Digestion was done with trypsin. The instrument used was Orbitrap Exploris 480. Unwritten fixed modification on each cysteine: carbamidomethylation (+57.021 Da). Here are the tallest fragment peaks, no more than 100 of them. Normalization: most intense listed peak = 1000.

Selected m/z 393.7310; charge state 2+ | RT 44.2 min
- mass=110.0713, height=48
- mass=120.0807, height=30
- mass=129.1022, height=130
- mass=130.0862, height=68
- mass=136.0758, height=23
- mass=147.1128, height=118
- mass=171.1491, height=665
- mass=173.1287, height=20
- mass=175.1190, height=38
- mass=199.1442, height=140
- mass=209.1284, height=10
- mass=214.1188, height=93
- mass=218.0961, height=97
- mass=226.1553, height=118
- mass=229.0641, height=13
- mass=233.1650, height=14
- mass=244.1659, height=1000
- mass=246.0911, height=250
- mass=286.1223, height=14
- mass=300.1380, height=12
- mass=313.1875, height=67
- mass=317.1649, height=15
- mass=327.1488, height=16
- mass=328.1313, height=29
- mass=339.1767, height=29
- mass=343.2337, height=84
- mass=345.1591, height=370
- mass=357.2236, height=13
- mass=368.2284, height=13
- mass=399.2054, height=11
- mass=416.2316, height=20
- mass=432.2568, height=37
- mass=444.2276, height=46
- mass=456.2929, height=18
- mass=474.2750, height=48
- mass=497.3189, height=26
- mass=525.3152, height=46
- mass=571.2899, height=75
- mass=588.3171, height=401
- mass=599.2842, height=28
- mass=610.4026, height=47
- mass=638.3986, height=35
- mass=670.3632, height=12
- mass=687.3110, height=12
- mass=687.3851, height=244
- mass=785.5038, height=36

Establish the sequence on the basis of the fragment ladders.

The precursor is at m/z 393.7310, its charge is 2+, and its neutral mass is 785.447 Da.

In the y series, reading runs from the C-terminus and begins at water plus a proton (19.018):
y1 147.1128: +128.0950 = K
y2 244.1659: +97.0531 = P
y3 343.2337: +99.0678 = V
y4 474.2750: +131.0413 = M
y5 588.3171: +114.0421 = N
y6 687.3851: +99.0680 = V
Gap between the last y ion and the whole peptide (MH+): 99.07 = V

Here is the b series, read from the N-terminus and starting from a proton (1.007):
b2 199.1442: +198.1369 = a mass that would fit V + V
b3 313.1875: +114.0433 = N
b4 444.2276: +131.0401 = M
What is left from the last b ion to MH+ less water: 324.22 = a gap, not read here

Matched peptide: VVNMVPK. Calculated mass: 785.447 Da.

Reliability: 99%
Assignments: y2 (244.1659); a2 (171.1491); y5 (588.3171); internal VNM (345.1591); internal NM (246.0911); y6 (687.3851); b2 (199.1442); y1-H2O (129.1022); y1 (147.1128); y2-H2O (226.1553); internal NM-CO (218.0961); internal VN (214.1188); y3 (343.2337); y5-NH3 (571.2899); y1-NH3 (130.0862); b3 (313.1875); y4 (474.2750); b4 (444.2276); a4 (416.2316); y6-NH3 (670.3632)